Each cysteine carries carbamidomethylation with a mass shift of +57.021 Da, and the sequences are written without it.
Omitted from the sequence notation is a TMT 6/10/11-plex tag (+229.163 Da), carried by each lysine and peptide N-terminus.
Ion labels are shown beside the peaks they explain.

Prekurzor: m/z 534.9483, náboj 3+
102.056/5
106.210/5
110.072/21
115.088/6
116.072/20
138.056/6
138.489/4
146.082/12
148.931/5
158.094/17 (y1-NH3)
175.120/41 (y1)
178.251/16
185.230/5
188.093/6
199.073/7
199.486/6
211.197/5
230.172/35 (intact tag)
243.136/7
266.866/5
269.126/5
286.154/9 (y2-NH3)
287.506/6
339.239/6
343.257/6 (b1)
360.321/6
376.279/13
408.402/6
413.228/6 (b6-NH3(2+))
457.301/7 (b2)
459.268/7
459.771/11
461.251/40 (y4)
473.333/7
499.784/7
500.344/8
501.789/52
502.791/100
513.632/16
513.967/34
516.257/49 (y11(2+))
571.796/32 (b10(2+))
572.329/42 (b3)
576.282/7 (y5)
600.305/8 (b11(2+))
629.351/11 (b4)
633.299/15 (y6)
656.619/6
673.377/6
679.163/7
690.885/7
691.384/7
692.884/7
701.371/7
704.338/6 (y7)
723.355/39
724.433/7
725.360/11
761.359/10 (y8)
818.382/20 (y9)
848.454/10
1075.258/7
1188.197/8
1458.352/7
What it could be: {"LNDGRGGAGDGTQR": "99%"}
Modified residues: only the fixed ones; Formula: C60[13C]4H108N23[15N]O24; Bonds covered: 12 of 13; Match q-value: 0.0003; Protein's organism: Desulfitobacterium hafniense; Neutral mass: 1601.823 Da; Residues the ladder does not order: T12-Q13

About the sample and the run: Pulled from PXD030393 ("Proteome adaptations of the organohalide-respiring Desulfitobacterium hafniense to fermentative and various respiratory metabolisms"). Sample: Desulfitobacterium hafniense DCB-2. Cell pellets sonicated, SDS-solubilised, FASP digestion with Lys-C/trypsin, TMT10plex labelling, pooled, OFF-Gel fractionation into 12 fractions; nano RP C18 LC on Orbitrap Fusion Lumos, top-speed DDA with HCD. Recorded for this sample: strain: DCB-2; material: cells; extract: OFF-Gel peptide fraction; fraction: 05. Protease: trypsin. Peptides were fragmented with HCD and the spectra were recorded on Orbitrap Fusion Lumos.